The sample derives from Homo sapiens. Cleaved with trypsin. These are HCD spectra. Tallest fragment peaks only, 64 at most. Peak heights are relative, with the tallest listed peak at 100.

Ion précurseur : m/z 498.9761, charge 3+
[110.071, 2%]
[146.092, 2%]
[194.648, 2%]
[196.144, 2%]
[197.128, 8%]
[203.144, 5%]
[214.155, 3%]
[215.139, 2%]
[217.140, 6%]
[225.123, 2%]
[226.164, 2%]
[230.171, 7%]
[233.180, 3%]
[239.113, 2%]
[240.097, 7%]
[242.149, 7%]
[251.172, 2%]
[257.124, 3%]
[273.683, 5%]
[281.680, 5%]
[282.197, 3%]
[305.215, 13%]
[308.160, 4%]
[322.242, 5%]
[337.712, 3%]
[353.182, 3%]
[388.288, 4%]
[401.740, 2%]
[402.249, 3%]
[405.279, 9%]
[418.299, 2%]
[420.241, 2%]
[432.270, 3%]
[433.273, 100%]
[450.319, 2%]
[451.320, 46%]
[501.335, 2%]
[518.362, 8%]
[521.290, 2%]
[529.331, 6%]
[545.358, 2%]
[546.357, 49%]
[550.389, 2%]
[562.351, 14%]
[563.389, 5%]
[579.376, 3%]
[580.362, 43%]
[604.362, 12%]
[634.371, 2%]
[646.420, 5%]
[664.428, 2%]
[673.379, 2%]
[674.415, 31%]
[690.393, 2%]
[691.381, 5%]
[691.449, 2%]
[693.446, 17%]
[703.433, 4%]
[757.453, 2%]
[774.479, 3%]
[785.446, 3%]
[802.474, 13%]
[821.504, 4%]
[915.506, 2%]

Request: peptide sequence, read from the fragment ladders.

The precursor ion at m/z 498.9761 carries charge 3+, so its neutral mass is 1493.906 Da.

Beginning at water plus a proton (19.018), read the y ions from the C-terminus:
y1 451.320: +432.302 = K(+304.21)
y2 580.362: +129.042 = E
y3 693.446: +113.084 = L/I
y4 821.504: +128.058 = Q
From the final y ion to the whole peptide (MH+): 673.41 = a stretch that the mass alone does not identify

With a proton (1.007) as the starting point, the b ladder from the N-terminus reads:
b1 433.273: +432.266 = Q with the terminal +304.21
b2 546.357: +113.084 = L/I
b3 674.415: +128.058 = Q
b4 802.474: +128.059 = Q
Gap from the last b ion to MH+ - H2O: 674.43 = a stretch that the mass alone does not identify

Peptide: [TMTpro]-QLQQLEK[TMTpro] | calculated mass: 1493.906 Da. These steps cannot tell L from I.

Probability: 98%
Ions assigned:
| m/z | ion |
|---|---|
| 433.273 | b1+ |
| 546.357 | b2+ |
| 451.320 | y1+ |
| 580.362 | y2+ |
| 674.415 | b3+ |
| 693.446 | y3+ |
| 562.351 | y2-H2O+ |
| 305.215 | intact tag |
| 802.474 | b4+ |
| 405.279 | a1+ |
| 518.362 | a2+ |
| 242.149 | int LQ |
| 529.331 | b2-NH3+ |
| 281.680 | y2-H2O++ |
| 646.420 | a3+ |
| 821.504 | y4+ |
| 774.479 | a4+ |
| 214.155 | int LQ-CO |
| 785.446 | b4-NH3+ |
| 402.249 | y4-H2O++ |
| 257.124 | int QQ |
| 226.164 | y1++ |